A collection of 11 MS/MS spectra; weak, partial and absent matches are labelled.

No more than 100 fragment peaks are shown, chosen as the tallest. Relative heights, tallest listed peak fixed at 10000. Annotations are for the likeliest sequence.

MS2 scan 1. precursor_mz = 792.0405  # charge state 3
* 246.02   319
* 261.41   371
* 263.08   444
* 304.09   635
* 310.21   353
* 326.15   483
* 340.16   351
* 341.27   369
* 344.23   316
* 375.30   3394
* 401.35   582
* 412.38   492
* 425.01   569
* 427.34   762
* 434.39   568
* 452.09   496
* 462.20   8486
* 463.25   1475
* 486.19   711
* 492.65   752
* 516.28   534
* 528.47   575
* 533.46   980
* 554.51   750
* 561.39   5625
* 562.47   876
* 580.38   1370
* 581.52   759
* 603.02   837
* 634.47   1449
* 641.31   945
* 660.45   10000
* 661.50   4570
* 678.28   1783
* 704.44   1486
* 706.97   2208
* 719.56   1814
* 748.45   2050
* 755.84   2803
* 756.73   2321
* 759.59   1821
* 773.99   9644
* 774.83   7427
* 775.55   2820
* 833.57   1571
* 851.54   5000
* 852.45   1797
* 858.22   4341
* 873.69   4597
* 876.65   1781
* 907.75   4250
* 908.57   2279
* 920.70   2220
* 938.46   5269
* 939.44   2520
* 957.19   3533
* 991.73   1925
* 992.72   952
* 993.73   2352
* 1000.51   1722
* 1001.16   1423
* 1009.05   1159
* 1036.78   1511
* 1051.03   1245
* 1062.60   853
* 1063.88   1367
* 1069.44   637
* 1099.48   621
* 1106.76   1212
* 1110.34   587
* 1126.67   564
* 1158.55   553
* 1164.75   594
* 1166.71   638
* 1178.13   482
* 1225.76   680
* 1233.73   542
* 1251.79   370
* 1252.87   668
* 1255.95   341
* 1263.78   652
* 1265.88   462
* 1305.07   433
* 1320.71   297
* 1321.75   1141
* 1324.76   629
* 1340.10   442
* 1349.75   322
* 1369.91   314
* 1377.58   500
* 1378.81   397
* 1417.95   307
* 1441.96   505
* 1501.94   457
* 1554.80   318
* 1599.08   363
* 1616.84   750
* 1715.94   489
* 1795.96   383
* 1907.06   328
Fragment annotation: [(660.45, "y6"), (462.20, "y4"), (561.39, "y5"), (938.46, "b8"), (851.54, "b7"), (873.69, "y8"), (661.50, "y6 isotope"), (858.22, "b15^2"), (907.75, "b16^2"), (957.19, "b17^2"), (375.30, "y3"), (939.44, "b8 isotope"), (991.73, "b18-H2O^2"), (759.59, "y7"), (852.45, "b7 isotope"), (1000.51, "b18^2"), (833.57, "b7-H2O"), (1036.78, "y9"), (704.44, "b6"), (463.25, "y4 isotope"), (1321.75, "y12-H2O"), (304.09, "y2"), (1164.75, "b10"), (1795.96, "b16-H2O"), (1251.79, "b11"), (341.27, "b3-H2O"), (246.02, "b2"), (1320.71, "b12-H2O")]
Likeliest peptide: (+57.02)-TSLTEDFSPESSYNVVVSAER [0.70]

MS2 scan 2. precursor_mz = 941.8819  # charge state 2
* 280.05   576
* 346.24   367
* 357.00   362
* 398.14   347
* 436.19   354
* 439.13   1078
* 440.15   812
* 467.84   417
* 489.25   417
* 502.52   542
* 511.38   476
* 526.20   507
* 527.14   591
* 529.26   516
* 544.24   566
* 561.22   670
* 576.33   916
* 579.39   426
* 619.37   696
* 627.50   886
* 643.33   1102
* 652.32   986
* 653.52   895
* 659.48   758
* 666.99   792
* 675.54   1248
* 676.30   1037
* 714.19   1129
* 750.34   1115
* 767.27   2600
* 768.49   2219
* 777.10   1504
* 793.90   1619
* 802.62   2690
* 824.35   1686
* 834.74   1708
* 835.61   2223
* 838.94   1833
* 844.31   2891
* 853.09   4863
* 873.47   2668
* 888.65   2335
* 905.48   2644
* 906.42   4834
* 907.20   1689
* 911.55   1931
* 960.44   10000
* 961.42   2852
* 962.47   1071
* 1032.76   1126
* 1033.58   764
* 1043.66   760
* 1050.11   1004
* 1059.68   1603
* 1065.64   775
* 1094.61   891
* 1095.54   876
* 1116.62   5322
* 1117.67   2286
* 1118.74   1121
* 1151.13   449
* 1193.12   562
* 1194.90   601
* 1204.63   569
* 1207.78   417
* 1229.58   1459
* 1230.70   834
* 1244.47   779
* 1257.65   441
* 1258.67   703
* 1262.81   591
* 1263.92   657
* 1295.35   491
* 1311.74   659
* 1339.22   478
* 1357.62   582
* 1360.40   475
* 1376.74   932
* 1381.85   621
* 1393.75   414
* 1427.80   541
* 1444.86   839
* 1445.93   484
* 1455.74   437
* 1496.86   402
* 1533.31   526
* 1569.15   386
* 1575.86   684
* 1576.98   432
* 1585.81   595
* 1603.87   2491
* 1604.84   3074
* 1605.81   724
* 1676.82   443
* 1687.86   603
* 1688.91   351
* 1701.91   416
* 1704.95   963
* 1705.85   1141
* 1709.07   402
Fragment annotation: [(960.44, "y8"), (1116.62, "y10"), (906.42, "b8-NH3"), (1604.84, "y14"), (961.42, "y8 isotope"), (873.47, "y7"), (905.48, "b8-H2O"), (767.27, "b6"), (1603.87, "b14"), (1117.67, "y10 isotope"), (824.35, "b7"), (1059.68, "y9"), (1229.58, "y11"), (1705.85, "b15 isotope"), (750.34, "b6-NH3"), (439.13, "b3"), (1704.95, "b15"), (1376.74, "b12"), (1094.61, "b10-NH3"), (1444.86, "y13"), (1230.70, "y11 isotope"), (1244.47, "b11-H2O"), (1605.81, "y14 isotope"), (1575.86, "a14"), (1687.86, "b15-NH3"), (1585.81, "b14-H2O"), (1262.81, "b11"), (1357.62, "y12"), (280.05, "y2"), (1427.80, "y13-NH3"), (526.20, "b4"), (1445.93, "y13 isotope"), (1676.82, "a15"), (489.25, "y4-H2O"), (1688.91, "b15-NH3 isotope")]
Likeliest peptide: DYC(+57.02)SQLGVSTENNLTC(+57.02) and a sodium ion in place of a proton (+21.982 Da), position not fixed by the fragments [0.90]

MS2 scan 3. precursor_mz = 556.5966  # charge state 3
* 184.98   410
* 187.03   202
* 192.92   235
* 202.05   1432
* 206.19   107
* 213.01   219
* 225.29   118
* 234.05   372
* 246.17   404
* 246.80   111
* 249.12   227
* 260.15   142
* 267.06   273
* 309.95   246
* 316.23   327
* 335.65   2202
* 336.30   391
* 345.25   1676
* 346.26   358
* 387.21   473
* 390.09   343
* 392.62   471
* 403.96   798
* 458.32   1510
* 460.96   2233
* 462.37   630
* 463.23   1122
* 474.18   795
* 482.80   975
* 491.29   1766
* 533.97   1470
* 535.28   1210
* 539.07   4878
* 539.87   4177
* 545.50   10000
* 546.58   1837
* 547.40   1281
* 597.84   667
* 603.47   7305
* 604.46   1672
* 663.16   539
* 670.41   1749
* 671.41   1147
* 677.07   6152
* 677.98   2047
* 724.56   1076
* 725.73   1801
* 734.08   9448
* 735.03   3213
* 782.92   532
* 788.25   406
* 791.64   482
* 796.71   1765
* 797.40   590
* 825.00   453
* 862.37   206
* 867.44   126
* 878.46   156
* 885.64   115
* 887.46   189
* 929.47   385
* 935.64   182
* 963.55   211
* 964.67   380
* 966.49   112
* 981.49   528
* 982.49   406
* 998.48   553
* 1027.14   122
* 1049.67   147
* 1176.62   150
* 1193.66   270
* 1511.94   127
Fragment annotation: -
Likeliest peptide: unknown

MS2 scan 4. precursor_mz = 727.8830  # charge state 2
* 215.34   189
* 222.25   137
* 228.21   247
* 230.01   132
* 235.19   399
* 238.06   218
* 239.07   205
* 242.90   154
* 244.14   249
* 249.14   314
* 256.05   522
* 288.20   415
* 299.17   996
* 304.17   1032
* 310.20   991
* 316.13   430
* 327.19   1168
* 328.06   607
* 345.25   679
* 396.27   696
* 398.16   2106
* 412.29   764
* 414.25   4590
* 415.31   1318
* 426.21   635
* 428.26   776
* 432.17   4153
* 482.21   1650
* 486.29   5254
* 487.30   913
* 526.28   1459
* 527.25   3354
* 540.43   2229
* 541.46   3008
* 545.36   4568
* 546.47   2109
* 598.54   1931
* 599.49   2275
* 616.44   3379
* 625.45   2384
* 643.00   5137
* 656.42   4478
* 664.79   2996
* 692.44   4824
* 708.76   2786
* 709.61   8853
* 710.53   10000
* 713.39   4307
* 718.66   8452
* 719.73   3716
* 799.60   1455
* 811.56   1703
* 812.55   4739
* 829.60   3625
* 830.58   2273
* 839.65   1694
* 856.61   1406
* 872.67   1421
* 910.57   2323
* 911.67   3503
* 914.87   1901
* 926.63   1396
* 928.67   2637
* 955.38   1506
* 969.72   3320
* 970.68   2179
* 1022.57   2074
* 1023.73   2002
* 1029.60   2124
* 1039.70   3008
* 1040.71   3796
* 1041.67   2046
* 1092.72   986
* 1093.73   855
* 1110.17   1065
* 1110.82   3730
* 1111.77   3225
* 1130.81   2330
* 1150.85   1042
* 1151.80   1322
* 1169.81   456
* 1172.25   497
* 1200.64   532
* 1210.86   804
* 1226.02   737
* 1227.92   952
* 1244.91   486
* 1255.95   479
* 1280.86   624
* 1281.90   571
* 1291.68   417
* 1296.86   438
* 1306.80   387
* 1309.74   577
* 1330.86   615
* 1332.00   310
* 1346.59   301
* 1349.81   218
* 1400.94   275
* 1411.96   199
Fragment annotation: -
Likeliest peptide: unknown

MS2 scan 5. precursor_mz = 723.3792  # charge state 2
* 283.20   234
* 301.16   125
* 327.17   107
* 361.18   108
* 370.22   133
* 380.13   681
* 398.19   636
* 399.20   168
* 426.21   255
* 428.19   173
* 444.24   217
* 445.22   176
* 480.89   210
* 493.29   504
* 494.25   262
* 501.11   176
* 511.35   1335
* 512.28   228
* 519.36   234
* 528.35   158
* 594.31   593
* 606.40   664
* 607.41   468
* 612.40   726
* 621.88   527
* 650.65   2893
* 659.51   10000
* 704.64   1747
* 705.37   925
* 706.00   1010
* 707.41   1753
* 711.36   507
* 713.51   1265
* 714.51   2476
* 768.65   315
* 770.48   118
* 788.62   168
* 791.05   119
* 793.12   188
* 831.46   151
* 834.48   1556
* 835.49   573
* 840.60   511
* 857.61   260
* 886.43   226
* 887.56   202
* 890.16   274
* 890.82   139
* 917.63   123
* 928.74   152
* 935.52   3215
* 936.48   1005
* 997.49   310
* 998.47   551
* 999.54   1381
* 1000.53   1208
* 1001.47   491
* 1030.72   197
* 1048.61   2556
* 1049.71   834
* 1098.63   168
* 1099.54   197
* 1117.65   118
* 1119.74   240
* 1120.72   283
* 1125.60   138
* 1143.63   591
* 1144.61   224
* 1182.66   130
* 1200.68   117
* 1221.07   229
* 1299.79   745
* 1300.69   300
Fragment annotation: [(659.51, "y13^2"), (935.52, "y9"), (1048.61, "y10"), (714.51, "precursor-H2O^2"), (707.41, "b8-H2O"), (834.48, "y8"), (511.35, "b6"), (936.48, "y9 isotope"), (1049.71, "y10 isotope"), (612.40, "b7"), (380.13, "b5-H2O"), (606.40, "y6"), (398.19, "b5"), (594.31, "b7-H2O"), (835.49, "y8 isotope"), (840.60, "b9"), (493.29, "b6-H2O"), (997.49, "b11-NH3"), (1119.74, "y11"), (519.36, "y5"), (512.28, "b6 isotope"), (399.20, "b5 isotope"), (1182.66, "b13-H2O"), (1200.68, "b13")]
Likeliest peptide: GAPTALTIDSSS(+27.99)AVK [0.60]; GAPTALTIDSS(+27.99)SAVK [0.25]
Same sequence; the site is what is uncertain.

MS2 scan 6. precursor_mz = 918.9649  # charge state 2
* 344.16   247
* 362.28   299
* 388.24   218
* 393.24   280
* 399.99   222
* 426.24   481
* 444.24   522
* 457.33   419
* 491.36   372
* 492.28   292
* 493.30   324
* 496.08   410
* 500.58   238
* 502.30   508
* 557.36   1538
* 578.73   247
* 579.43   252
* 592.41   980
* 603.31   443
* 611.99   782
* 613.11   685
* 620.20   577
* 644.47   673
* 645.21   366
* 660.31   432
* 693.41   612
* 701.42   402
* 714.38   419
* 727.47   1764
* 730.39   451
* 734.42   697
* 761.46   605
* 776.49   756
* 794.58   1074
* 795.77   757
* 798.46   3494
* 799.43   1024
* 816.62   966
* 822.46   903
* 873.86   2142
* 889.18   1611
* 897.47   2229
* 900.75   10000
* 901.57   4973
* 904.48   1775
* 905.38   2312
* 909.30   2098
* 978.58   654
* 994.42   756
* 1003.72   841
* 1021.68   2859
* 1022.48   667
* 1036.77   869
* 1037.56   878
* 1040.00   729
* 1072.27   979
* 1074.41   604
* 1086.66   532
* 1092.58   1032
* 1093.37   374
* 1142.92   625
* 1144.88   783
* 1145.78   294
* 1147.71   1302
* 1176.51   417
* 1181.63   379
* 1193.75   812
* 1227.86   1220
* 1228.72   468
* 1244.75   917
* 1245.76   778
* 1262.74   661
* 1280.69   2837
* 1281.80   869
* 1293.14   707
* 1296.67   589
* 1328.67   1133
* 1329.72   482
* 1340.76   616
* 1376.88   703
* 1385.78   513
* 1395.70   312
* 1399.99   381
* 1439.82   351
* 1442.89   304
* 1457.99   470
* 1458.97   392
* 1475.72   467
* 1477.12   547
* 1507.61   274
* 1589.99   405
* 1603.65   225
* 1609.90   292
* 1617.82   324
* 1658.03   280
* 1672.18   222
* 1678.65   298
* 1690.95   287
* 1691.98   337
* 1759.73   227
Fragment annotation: [(798.46, "b8-H2O"), (1021.68, "y9"), (1280.69, "y12"), (905.38, "y8-NH3"), (897.47, "b9-H2O"), (904.48, "y8-H2O"), (727.47, "b7-H2O"), (557.36, "b5"), (1227.86, "b12-H2O"), (1328.67, "b13-H2O"), (794.58, "y7"), (1092.58, "y10"), (799.43, "b8-H2O isotope"), (592.41, "y5"), (816.62, "b8"), (1281.80, "y12 isotope"), (1003.72, "y9-H2O"), (1193.75, "y11"), (1144.88, "b11"), (776.49, "y7-H2O"), (1376.88, "y13-NH3"), (644.47, "b6"), (1022.48, "y9 isotope"), (1262.74, "y12-H2O"), (693.41, "y6"), (444.24, "b4"), (426.24, "b4-H2O"), (1475.72, "b14"), (1589.99, "b15"), (491.36, "y4"), (1691.98, "b16 isotope"), (362.28, "y3"), (1145.78, "b11 isotope"), (1690.95, "b16")]
Likeliest peptide: (+27.99)-LSSQISTAVQTTTENTK [0.80]

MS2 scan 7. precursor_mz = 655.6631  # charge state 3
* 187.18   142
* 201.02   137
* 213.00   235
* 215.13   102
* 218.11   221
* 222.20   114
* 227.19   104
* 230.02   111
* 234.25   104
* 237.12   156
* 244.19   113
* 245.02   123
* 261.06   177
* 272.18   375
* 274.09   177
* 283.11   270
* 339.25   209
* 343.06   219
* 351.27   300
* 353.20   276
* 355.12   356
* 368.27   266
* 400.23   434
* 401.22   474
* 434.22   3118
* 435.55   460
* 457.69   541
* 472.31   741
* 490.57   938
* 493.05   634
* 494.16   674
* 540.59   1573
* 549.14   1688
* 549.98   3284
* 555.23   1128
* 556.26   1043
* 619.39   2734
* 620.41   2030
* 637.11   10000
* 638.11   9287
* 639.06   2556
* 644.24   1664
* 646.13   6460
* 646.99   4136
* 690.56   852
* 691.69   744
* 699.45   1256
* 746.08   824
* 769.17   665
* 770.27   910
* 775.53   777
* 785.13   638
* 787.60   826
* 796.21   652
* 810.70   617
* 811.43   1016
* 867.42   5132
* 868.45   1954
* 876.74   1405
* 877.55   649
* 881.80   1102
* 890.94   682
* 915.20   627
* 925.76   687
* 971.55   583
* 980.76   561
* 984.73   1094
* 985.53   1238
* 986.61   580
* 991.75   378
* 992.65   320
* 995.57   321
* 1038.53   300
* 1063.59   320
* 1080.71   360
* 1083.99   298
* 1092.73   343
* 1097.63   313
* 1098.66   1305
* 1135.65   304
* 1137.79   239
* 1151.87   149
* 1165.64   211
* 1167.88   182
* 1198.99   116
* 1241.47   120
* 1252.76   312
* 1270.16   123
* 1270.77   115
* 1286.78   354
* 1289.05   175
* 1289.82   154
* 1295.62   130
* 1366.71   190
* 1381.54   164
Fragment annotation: [(867.42, "y8"), (549.98, "b11^2"), (434.22, "y8^2"), (868.45, "y8 isotope"), (1098.66, "b11"), (699.45, "y6"), (985.53, "b10"), (555.23, "y10^2"), (490.57, "y9^2"), (770.27, "y7"), (787.60, "b15^2"), (890.94, "y17^2"), (986.61, "b10 isotope"), (400.23, "b4"), (272.18, "b3"), (218.11, "y2")]
Likeliest peptide: LASQNALSAQ(+0.98)LPAFC(+57.02)SSAK [0.55]; LASQN(+0.98)ALSAQLPAFC(+57.02)SSAK [0.30]; LASQ(+0.98)NALSAQLPAFC(+57.02)SSAK [0.10]
Same sequence; the site is what is uncertain.

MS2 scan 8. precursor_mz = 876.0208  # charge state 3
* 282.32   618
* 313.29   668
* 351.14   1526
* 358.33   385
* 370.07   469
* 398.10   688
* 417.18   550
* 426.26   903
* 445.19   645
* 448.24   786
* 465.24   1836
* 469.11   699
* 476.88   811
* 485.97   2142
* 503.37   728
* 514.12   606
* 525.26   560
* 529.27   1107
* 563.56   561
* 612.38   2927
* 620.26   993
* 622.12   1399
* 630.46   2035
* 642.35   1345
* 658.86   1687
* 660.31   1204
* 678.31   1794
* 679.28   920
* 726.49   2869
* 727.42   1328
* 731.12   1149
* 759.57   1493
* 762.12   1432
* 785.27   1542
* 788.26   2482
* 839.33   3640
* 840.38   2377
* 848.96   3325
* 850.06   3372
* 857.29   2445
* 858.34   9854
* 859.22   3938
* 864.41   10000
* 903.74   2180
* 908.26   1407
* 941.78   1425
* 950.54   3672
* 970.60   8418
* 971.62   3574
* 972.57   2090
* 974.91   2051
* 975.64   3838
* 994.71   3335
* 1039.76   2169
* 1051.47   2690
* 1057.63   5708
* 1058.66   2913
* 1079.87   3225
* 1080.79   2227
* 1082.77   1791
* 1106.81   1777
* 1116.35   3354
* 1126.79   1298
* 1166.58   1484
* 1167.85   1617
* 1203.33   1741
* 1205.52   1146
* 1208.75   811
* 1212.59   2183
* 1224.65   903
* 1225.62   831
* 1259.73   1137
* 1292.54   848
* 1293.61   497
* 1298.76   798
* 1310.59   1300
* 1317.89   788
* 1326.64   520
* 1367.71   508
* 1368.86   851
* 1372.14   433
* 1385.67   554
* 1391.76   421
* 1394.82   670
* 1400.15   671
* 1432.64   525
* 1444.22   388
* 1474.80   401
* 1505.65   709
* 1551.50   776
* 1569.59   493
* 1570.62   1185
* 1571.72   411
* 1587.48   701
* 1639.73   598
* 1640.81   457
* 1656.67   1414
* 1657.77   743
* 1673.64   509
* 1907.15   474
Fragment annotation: [(970.60, "y8"), (1057.63, "y9"), (950.54, "b10"), (839.33, "y16^2"), (971.62, "y8 isotope"), (612.38, "y5"), (1058.66, "y9 isotope"), (726.49, "y6"), (1051.47, "b11"), (788.26, "y15^2"), (1039.76, "y20^2"), (485.97, "y8^2"), (974.91, "y19^2"), (630.46, "y11^2"), (465.24, "y4"), (678.31, "b7"), (1203.33, "b24-H2O^2"), (658.86, "y12^2"), (785.27, "b17^2"), (1166.58, "b12"), (1656.67, "b18"), (727.42, "y6 isotope"), (1310.59, "b14"), (1126.79, "y22^2"), (660.31, "b7-H2O"), (731.12, "y14^2"), (1205.52, "b13-H2O"), (1259.73, "y11"), (529.27, "y9^2"), (679.28, "b7 isotope"), (1292.54, "b14-H2O"), (1298.76, "y12-H2O"), (448.24, "y4-NH3"), (1657.77, "b18 isotope"), (1639.73, "b18-NH3"), (1385.67, "y13-H2O"), (1367.71, "b15"), (1293.61, "b14-H2O isotope"), (1569.59, "b17"), (1640.81, "b18-NH3 isotope")]
Likeliest peptide: DDGSSSEGSQTDGSGN(+0.98)SSPFNFNFGK [0.95]
PTMs: deamidation on N16
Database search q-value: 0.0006
Residues whose order the peaks leave open: D1-S4, G8-Q10, G13-S14, N16-S17, P19-F20, N23-K26

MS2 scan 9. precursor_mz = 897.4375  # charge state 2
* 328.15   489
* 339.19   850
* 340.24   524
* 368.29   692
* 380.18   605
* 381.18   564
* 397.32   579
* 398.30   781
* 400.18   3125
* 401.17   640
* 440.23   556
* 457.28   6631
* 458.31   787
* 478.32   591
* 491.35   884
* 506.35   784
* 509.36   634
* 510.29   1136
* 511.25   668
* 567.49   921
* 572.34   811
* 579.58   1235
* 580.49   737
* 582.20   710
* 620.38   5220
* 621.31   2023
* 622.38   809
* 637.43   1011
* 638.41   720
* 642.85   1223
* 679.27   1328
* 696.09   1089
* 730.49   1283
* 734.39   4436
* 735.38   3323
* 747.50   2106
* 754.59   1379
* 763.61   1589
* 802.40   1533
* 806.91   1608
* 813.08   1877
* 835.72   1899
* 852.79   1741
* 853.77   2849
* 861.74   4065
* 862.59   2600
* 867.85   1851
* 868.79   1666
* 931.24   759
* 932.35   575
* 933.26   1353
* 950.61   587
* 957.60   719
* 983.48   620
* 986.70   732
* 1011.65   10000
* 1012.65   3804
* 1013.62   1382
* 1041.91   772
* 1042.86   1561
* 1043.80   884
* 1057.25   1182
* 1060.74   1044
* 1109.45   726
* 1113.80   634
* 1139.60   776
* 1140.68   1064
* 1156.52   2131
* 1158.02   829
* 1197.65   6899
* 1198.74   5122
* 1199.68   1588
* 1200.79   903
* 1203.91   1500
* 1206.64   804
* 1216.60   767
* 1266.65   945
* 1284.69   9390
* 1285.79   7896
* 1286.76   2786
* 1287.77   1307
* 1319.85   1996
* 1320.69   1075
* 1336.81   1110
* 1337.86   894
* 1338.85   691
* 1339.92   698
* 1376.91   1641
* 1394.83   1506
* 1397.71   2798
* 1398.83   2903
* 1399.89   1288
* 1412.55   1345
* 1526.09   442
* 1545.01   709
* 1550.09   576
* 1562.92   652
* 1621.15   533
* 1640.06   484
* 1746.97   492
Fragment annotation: [(1011.65, "y9"), (1284.69, "y11"), (1285.79, "y11 isotope"), (1197.65, "y10"), (457.28, "y5"), (620.38, "y6"), (1198.74, "y10 isotope"), (734.39, "y7"), (1012.65, "y9 isotope"), (400.18, "y4"), (1398.83, "y12 isotope"), (1397.71, "y12"), (1156.52, "b10-H2O"), (621.31, "y6 isotope"), (1394.83, "b12"), (642.85, "y11^2"), (510.29, "b5"), (1266.65, "y11-H2O"), (458.31, "y5 isotope"), (506.35, "y9^2"), (1562.92, "b14"), (401.17, "y4 isotope"), (380.18, "b4-NH3"), (397.32, "b4"), (440.23, "y5-NH3")]
Likeliest peptide: GPLQ(+0.98)LSWNYNYGPAGR [0.45]; GPIQ(+0.98)LSWNYNYGPAGR [0.45]
The I/L forms fit the peaks equally well.

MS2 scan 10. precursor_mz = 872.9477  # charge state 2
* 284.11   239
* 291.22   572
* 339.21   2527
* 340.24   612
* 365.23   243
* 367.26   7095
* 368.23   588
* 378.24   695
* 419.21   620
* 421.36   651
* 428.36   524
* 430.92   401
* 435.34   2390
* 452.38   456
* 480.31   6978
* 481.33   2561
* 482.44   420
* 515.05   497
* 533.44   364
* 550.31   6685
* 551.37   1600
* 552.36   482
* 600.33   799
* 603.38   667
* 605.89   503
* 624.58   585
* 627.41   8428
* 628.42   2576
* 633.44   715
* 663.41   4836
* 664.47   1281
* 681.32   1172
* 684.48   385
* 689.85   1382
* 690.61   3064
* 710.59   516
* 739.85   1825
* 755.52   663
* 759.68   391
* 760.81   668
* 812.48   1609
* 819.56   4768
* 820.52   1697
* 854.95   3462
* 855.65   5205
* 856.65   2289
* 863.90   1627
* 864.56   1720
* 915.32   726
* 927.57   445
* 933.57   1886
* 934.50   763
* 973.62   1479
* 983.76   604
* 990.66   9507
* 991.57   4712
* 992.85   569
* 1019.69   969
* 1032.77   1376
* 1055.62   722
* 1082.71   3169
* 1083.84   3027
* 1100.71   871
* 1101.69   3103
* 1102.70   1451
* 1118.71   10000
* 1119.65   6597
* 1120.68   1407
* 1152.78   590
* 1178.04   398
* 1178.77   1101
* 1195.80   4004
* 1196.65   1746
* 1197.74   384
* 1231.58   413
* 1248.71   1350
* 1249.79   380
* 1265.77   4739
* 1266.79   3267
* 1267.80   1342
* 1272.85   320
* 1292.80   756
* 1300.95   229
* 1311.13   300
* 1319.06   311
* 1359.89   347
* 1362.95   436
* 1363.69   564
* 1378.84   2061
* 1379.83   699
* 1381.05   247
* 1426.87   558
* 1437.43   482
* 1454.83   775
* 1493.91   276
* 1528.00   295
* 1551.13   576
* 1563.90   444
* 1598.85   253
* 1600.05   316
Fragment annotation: [(1118.71, "y12"), (990.66, "y11"), (627.41, "b6"), (367.26, "b4"), (480.31, "b5"), (550.31, "y6"), (1119.65, "y12 isotope"), (663.41, "y7"), (819.56, "y9"), (1265.77, "y13"), (991.57, "y11 isotope"), (1195.80, "b12"), (1266.79, "y13 isotope"), (1082.71, "b11"), (1101.69, "y12-NH3"), (628.42, "b6 isotope"), (481.33, "b5 isotope"), (435.34, "y5"), (1378.84, "y14"), (933.57, "y10"), (739.85, "y15^2"), (1196.65, "b12 isotope"), (820.52, "y9 isotope"), (863.90, "precursor-H2O^2"), (812.48, "b8"), (551.37, "y6 isotope"), (973.62, "y11-NH3"), (1102.70, "y12-NH3 isotope"), (689.85, "y14^2"), (1248.71, "y13-NH3"), (664.47, "y7 isotope"), (1178.77, "b12-NH3"), (1100.71, "y12-H2O"), (1454.83, "b15"), (934.50, "y10 isotope"), (1292.80, "b13-H2O"), (633.44, "y13^2"), (1379.83, "y14 isotope"), (378.24, "y4"), (755.52, "b7"), (983.76, "b10"), (368.23, "b4 isotope"), (291.22, "y3"), (1426.87, "a15"), (452.38, "a5"), (1249.79, "y13-NH3 isotope"), (533.44, "y6-NH3"), (1493.91, "b16-H2O"), (1598.85, "b17")]
Likeliest peptide: LN(-17.03)GVLFQGNGVIDGSGSK [0.70]

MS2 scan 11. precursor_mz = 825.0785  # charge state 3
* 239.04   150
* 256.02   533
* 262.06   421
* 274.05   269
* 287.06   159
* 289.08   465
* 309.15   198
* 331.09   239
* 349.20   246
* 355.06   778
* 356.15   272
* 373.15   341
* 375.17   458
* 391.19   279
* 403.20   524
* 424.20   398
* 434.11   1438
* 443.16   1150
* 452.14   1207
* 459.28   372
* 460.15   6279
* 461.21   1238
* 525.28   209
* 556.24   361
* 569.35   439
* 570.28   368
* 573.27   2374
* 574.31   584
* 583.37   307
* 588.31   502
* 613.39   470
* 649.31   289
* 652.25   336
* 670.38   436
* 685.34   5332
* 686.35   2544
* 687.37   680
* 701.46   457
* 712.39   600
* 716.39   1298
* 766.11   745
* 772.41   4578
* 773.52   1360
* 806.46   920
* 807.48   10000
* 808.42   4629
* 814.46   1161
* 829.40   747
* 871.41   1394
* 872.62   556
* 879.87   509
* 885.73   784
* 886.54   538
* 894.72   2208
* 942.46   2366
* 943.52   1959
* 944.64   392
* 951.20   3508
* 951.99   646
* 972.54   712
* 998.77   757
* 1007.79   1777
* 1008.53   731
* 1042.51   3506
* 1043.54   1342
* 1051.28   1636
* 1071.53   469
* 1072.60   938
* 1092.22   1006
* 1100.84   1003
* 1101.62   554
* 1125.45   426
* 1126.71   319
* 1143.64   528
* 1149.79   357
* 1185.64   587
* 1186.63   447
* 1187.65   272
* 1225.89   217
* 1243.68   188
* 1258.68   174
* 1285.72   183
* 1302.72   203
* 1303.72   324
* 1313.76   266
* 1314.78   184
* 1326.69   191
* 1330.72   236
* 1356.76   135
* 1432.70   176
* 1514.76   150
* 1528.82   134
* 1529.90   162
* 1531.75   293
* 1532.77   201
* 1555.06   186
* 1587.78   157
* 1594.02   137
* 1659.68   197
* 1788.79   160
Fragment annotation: [(460.15, "y4 or b4"), (951.20, "b16^2"), (1042.51, "b9"), (686.35, "y6"), (573.27, "y5"), (942.46, "y8"), (894.72, "b15^2"), (1007.79, "y17^2 or b17^2"), (1051.28, "y18^2"), (1043.54, "b9 isotope"), (716.39, "y12^2 or b6"), (814.46, "y7"), (443.16, "y4-NH3 or b4-NH3"), (1100.84, "y19^2"), (355.06, "b3-H2O"), (829.40, "b7"), (687.37, "y6 isotope"), (574.31, "y5 isotope"), (256.02, "b2-H2O"), (1143.64, "b10"), (403.20, "y3"), (588.31, "b5"), (289.08, "y2"), (556.24, "y5-NH3"), (373.15, "b3"), (652.25, "b11^2"), (1531.75, "b13"), (356.15, "b3-H2O isotope"), (274.05, "b2"), (1330.72, "y11"), (1532.77, "b13 isotope"), (1659.68, "b14"), (1432.70, "b12")]
Likeliest peptide: (+57.02)-DTVSQQINVTC(+57.02)EVQQLLGNNR [0.70]

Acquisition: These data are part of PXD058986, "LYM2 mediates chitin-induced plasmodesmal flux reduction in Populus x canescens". The material is from Populus tremula x Populus alba. The study asks whether poplar LYM2 paralogs and PcLYM2-2 splice variants are made as proteins and bind chitin. Leaf protein extracts of soil-grown grey poplar were enriched on chitin magnetic beads, and the pull-downs were separated by SDS-PAGE, digested in-gel and analysed by LC-MS/MS; there is no control group. The digestion used trypsin. MS instrument: LTQ Orbitrap Velos. The fragment scans are low resolution (about ±0.5 m/z).